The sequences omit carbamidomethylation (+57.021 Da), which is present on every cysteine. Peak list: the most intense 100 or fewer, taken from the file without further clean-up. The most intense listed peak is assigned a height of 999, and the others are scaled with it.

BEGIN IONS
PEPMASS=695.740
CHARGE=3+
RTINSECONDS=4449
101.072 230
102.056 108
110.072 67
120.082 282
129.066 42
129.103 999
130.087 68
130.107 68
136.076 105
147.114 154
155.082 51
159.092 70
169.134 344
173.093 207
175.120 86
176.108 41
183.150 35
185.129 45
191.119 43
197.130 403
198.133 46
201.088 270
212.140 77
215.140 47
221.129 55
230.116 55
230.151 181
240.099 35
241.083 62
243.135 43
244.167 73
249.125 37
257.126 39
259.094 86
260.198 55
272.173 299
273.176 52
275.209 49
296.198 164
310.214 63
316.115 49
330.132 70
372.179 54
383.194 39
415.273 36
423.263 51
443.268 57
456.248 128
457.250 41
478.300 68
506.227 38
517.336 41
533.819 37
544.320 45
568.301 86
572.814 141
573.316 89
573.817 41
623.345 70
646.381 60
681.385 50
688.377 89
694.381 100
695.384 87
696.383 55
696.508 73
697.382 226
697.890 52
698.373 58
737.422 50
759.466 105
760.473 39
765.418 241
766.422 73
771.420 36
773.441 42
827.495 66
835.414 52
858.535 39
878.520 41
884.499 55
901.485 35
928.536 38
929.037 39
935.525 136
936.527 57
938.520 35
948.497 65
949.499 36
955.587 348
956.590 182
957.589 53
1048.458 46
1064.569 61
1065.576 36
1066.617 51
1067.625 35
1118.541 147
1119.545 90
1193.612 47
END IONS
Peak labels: 147.114 -> y1; 275.209 -> y2; 517.336 -> y4; 646.381 -> y5; 759.466 -> y6; 858.535 -> y7; 955.587 -> y8; 478.300 -> y8^2; 928.536 -> y16^2; 230.151 -> b2; 129.103 -> y1-18; 130.087 -> y1-17; 1066.617 -> y9-17; 533.819 -> y9-17^2; 212.140 -> b2-18; 296.198 -> internal PVV; 310.214 -> internal PVI; 372.179 -> internal IEE; 443.268 -> internal PVVF; 544.320 -> internal PVVFT; 568.301 -> internal PVIEE; 681.385 -> internal PVIEEL; 101.072 -> immonium Q; 102.056 -> immonium E; 120.082 -> immonium F; 130.107 -> y1-18+i; 760.473 -> y6+i; 929.037 -> y16^2+i; 956.590 -> y8+i; 957.589 -> y8+2i; 1067.625 -> y9-17+i
Proposed peptide: TKPVVFTTQQPVIEELKK [high, 99%]
Theoretical neutral mass: 2084.1881 Da
Explained intensity: 40%
Species: Candida albicans

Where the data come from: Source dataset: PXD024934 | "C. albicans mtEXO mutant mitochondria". The biological material was derived from Candida albicans. The sample: material: isolated mitochondria; extract: FASP trypsin digest. The protein sample was treated with trypsin for digestion. Instrument used: LTQ Orbitrap Elite. Fragmentation used: HCD.